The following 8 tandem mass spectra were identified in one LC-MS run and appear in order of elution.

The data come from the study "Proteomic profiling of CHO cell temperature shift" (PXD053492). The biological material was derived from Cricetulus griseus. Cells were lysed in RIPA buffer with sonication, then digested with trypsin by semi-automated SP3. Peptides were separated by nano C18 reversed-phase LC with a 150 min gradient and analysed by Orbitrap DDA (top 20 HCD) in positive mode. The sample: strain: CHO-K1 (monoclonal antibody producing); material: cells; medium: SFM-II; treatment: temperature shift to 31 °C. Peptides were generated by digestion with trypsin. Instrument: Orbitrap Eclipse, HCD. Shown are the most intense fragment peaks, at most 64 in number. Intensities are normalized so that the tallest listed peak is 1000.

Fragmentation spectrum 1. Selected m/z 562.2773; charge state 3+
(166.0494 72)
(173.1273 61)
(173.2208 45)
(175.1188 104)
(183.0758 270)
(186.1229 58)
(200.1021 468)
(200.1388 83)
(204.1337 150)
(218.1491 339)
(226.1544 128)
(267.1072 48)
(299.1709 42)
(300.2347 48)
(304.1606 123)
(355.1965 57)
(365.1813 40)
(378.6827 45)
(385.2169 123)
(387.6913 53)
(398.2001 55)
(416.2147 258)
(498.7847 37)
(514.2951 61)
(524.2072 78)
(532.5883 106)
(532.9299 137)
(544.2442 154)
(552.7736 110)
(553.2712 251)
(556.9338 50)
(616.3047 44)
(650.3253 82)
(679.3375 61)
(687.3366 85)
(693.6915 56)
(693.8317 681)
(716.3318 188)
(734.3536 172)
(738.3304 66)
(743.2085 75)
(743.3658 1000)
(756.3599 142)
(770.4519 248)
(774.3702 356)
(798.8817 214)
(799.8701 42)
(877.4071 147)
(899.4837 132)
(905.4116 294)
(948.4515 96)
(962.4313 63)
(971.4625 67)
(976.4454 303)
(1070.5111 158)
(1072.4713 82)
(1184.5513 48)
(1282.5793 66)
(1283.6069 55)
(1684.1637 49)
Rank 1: AQVSARPQESSQPDGK (confidence 90%)
From protein: Nucleolar protein 1 (Nop2, G3GUM9) | Protein positions: 651-666 | Precursor neutral mass: 1683.810 Da | Stretches of unproven order: A1-Q2, S4-Q12, P13-D14, G15-K16
Identified fragments: 204.1337 (y2); 416.2147 (y4); 693.8317 (y13(2+)); 743.3658 (y14(2+)); 200.1021 (b2); 299.1709 (b3); 186.1229 (y2-18); 398.2001 (y4-18); 734.3536 (y14-18(2+)); 798.8817 (y15-17(2+)); 183.0758 (b2-17)

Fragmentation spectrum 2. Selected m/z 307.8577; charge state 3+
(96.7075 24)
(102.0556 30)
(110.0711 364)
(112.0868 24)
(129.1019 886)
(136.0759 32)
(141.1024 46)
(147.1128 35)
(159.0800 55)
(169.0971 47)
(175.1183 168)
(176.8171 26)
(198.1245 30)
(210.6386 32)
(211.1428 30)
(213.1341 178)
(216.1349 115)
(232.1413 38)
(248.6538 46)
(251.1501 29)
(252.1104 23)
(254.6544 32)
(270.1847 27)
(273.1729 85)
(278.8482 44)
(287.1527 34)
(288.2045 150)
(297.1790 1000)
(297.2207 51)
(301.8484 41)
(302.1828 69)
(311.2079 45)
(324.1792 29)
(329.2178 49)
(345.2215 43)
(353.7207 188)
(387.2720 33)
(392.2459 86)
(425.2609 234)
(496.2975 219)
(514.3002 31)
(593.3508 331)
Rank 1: SKIPAHLR (confidence 99%)
Precursor neutral mass: 920.551 Da | Stretches of unproven order: none
Identified fragments: 175.1183 (y1); 288.2045 (y2); 425.2609 (y3); 213.1341 (y3(2+)); 496.2975 (y4); 248.6538 (y4(2+)); 593.3508 (y5); 297.1790 (y5(2+)); 353.7207 (y6(2+)); 278.8482 (y7(3+)); 216.1349 (b2); 329.2178 (b3); 198.1245 (b2-18); 311.2079 (b3-18); 302.1828 (p-17(3+)); 141.1024 (internal PA-28); 169.0971 (internal PA); 211.1428 (internal IP); 251.1501 (internal HL); 110.0711 (Imm-H); 112.0868 (Imm-R-17)

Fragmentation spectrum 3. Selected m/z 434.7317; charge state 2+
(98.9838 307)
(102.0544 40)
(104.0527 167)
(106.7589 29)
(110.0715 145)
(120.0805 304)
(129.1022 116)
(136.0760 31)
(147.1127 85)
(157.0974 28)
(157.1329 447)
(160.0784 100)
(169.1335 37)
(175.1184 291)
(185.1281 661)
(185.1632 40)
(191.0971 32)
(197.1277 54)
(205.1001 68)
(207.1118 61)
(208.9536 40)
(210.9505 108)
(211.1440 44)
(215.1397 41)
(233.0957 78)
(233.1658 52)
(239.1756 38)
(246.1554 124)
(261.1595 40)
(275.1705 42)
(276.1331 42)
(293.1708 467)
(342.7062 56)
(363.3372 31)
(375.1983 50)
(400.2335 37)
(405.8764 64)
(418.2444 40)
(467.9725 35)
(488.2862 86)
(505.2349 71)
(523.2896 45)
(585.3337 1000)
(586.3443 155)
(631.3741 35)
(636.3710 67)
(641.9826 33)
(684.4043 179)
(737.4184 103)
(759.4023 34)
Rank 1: MTLTFQK (confidence 98%)
Precursor neutral mass: 867.449 Da | Stretches of unproven order: T4-F5
Identified fragments: 147.1127 (y1); 275.1705 (y2); 523.2896 (y4); 636.3710 (y5); 737.4184 (y6); 233.0957 (b2); 129.1022 (y1-18); 205.1001 (a2); 104.0527 (Imm-M); 120.0805 (Imm-F)

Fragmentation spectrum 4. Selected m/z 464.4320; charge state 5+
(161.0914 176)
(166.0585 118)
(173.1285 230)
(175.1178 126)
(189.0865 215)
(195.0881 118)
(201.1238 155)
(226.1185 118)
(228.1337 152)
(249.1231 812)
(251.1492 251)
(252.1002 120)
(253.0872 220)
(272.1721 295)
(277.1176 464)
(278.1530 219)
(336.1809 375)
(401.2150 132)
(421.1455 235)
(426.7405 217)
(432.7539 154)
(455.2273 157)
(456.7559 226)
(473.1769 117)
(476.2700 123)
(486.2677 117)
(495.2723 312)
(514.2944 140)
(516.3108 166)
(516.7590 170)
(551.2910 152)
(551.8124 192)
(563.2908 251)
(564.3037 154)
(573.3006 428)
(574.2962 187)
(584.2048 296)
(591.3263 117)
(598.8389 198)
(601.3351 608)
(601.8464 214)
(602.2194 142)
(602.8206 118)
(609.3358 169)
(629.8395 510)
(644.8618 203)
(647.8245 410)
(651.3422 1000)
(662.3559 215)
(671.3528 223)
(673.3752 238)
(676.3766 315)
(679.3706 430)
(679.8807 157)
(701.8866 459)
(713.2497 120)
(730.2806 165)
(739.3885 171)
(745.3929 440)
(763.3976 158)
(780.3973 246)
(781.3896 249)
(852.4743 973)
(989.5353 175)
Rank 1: VQGHDYESGGSVIHPLNLHMK (confidence 90%)
From protein: Prenylcysteine oxidase 1 (Pcyox1, G3HXK8) | Protein positions: 80-100 | Precursor neutral mass: 2317.124 Da | Stretches of unproven order: V1-Q2, G3-E7, S11-V12, P15-H19, M20-K21
Identified fragments: 278.1530 (y2); 852.4743 (y7); 426.7405 (y7(2+)); 989.5353 (y8); 495.2723 (y8(2+)); 551.8124 (y9(2+)); 644.8618 (y11(2+)); 673.3752 (y12(2+)); 701.8866 (y13(2+)); 745.3929 (y14(2+)); 228.1337 (b2); 473.1769 (internal GHDY)

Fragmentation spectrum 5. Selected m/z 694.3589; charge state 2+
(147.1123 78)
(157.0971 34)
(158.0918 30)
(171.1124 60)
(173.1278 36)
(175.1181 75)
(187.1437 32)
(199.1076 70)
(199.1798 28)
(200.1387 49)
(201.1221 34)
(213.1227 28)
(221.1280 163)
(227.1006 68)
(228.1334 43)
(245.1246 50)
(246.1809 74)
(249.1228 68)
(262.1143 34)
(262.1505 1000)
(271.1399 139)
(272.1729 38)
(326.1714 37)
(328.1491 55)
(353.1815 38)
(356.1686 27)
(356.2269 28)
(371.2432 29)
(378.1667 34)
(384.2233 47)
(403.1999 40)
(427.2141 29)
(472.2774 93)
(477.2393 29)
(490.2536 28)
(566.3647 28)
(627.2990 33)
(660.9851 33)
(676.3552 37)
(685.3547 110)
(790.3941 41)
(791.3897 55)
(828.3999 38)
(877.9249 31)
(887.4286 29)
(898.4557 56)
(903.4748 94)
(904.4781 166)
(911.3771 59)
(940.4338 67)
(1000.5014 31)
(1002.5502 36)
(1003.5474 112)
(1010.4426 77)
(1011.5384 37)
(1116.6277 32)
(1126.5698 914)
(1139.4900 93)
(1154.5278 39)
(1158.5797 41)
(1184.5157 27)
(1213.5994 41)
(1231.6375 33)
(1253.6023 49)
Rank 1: [Acetyl]-AVSALREELDSR (confidence 90%)
From protein: Vacuolar ATPase assembly protein VMA22 (Ccdc115, G3HXE0) | Protein positions: 2-13 | Precursor neutral mass: 1386.703 Da | Stretches of unproven order: A1-V2, S3-E8
Identified fragments: 175.1181 (y1); 262.1505 (y2); 490.2536 (y4); 213.1227 (b2); 898.4557 (b8); 1011.5384 (b9); 1126.5698 (b10); 1213.5994 (b11); 158.0918 (y1-17); 245.1246 (y2-17); 887.4286 (y7-17); 1000.5014 (y8-17); 1158.5797 (y10-17); 353.1815 (b4-18); 685.3547 (p-18(2+))
Likely also present: GVNLVLNSLAEEK (2+, m/z 693.38): 147.1123 (y1); 157.0971 (b2); 271.1399 (b3); 384.2233 (b4); 790.3941 (y7); 903.4748 (y8)

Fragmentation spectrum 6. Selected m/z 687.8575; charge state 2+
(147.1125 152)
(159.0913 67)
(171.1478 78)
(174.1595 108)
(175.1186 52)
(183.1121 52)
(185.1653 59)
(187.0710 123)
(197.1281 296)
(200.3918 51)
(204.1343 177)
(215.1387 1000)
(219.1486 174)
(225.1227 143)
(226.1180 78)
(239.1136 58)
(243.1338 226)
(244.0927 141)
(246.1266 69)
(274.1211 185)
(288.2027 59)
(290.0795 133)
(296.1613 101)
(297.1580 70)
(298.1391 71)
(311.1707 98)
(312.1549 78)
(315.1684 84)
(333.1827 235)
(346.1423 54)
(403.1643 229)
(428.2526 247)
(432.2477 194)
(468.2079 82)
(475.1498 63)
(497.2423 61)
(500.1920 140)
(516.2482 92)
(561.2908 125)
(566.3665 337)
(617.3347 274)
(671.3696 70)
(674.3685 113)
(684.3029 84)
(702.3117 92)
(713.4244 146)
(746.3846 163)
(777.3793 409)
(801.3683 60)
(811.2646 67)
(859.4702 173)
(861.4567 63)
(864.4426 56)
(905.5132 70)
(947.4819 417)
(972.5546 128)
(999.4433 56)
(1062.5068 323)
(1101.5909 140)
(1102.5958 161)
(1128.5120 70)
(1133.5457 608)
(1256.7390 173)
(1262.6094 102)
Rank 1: IC[Carbamidomethyl]EIINEAVWK (confidence 90%)
Precursor neutral mass: 1373.700 Da | Stretches of unproven order: I1-C2, N6-W10
Identified fragments: 147.1125 (y1); 746.3846 (y6); 859.4702 (y7); 972.5546 (y8); 1101.5909 (y9); 274.1211 (b2); 403.1643 (b3); 516.2482 (b4); 246.1266 (a2); 159.0913 (Imm-W); 1102.5958 (y9 M+1)

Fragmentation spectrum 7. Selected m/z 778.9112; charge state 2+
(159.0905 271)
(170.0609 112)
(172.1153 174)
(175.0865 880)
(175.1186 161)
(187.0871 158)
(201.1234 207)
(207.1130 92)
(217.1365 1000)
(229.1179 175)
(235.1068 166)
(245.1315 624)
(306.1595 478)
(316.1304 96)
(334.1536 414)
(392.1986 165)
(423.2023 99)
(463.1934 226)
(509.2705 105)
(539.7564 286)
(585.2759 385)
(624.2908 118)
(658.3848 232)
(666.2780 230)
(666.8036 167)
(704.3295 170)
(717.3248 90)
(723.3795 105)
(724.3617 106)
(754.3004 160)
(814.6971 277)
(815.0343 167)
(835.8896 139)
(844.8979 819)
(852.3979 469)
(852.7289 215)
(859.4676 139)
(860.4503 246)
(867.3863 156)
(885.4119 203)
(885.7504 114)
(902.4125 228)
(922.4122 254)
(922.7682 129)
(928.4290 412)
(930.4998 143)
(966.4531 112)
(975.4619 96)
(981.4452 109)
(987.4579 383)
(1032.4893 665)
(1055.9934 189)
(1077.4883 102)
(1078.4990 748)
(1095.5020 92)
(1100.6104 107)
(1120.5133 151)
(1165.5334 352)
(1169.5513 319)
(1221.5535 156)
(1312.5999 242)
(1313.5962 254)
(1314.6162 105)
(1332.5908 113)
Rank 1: EVDLGLAADVGTLQR (confidence 90%)
From protein: Delta(3,5)-Delta(2,4)-dienoyl-CoA isomerase, mitochondrial (Ech1, A0A8C2QK02) | Protein positions: 196-210 | Precursor neutral mass: 1555.808 Da | Stretches of unproven order: E1-V2, D3-L4, G5-L6, A8-Q14
Identified fragments: 175.1186 (y1); 859.4676 (y8); 930.4998 (y9); 1100.6104 (y11); 229.1179 (b2); 201.1234 (a2)
Likely also present: FWEVISDEHGIDPTGTYHGDSDLQLER (4+, m/z 779.85): 334.1536 (b2); 658.3848 (y5); 860.4503 (y7); 1032.4893 (y9); 1169.5513 (y10)

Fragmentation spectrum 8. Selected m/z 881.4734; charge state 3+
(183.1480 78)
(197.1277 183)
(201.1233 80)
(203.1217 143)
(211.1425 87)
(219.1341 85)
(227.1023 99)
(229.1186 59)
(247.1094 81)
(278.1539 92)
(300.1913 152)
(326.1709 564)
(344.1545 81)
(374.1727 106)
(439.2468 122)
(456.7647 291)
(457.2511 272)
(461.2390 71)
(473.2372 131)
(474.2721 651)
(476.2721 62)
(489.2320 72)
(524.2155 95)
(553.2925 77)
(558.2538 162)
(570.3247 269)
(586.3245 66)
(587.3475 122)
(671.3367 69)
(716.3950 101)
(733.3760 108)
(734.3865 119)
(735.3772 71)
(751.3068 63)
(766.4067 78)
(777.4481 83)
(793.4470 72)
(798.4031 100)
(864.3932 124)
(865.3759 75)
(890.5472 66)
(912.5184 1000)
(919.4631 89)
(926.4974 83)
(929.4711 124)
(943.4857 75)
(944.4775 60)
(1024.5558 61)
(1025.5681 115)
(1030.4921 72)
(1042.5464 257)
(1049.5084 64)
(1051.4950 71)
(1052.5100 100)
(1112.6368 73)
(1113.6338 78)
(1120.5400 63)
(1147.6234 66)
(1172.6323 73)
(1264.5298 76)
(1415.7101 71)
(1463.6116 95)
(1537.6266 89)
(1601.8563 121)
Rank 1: ISQQLPEFVPLDYSIPVEIPVMK (confidence 90%)
Precursor neutral mass: 2641.398 Da | Stretches of unproven order: I1-S2, Q3-L5, P6-F8, P10-Y13, S14-I15, P16-V17, P20-V21, M22-K23
Identified fragments: 278.1539 (y2); 474.2721 (y4); 587.3475 (y5); 716.3950 (y6); 912.5184 (y8); 456.7647 (y8(2+)); 1112.6368 (y10); 201.1233 (b2); 570.3247 (b5); 943.4857 (b8); 1042.5464 (b9); 457.2511 (y4-17); 553.2925 (b5-17); 1024.5558 (b9-18); 183.1480 (internal LP-28); 197.1277 (internal VP); 211.1425 (internal LP); 227.1023 (internal PE); 229.1186 (internal LD); 326.1709 (internal PLD); 344.1545 (internal SQQ); 374.1727 (internal PEF); 461.2390 (internal YSIP); 473.2372 (internal PEFV); 489.2320 (internal PLDY); 1113.6338 (y10 M+1)